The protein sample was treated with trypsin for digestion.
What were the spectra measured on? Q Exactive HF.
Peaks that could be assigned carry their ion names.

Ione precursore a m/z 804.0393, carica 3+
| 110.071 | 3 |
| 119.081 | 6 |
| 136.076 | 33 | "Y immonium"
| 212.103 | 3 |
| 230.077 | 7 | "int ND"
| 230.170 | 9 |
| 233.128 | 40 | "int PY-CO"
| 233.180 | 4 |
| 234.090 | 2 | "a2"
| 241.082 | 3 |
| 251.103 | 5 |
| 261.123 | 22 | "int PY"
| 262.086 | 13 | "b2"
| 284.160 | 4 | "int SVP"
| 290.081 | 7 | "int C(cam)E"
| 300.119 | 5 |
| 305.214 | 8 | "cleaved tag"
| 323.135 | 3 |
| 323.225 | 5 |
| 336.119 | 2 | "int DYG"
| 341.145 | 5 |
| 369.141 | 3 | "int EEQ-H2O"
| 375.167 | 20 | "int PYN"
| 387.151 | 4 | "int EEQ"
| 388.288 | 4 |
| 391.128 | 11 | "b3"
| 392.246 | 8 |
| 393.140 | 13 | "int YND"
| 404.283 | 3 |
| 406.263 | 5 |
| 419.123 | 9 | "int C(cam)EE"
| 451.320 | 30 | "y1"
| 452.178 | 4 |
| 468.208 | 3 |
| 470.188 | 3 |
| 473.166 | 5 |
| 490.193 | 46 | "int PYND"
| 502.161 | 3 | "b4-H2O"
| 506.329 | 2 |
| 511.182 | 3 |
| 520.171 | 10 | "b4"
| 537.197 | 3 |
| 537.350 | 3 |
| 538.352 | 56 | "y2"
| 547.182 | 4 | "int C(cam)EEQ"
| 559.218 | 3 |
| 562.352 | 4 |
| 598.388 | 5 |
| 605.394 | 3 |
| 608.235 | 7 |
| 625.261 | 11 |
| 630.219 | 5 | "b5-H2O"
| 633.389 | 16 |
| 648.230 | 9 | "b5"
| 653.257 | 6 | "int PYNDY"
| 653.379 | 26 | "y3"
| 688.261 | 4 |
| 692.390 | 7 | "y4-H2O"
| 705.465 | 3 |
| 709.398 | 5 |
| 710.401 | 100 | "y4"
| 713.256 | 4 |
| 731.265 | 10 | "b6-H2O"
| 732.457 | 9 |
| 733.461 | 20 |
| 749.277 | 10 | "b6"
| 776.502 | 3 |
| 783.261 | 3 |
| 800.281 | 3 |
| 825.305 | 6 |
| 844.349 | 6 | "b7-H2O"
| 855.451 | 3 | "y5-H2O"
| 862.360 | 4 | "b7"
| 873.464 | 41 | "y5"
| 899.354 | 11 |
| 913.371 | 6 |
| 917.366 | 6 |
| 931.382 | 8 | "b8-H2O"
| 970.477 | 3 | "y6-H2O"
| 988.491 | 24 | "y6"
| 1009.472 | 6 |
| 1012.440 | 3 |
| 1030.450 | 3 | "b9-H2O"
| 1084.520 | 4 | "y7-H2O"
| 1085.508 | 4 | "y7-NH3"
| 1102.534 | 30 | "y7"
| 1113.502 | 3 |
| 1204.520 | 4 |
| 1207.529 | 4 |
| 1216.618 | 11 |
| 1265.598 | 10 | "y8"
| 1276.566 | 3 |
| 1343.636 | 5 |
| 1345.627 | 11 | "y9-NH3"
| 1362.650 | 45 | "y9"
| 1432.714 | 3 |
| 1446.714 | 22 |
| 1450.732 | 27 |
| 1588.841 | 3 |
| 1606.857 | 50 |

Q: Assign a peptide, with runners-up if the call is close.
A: TC(cam)EEQTLSVPYNDYGDSK(tmtpro)
ID confidence: 0.99

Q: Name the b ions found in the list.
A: b2, b3, b4, b5, b6 and b7.

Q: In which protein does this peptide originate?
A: RCG46046 (Astn1, A6ID38), residues 1283 to 1300.

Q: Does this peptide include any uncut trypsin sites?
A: The peptide contains none.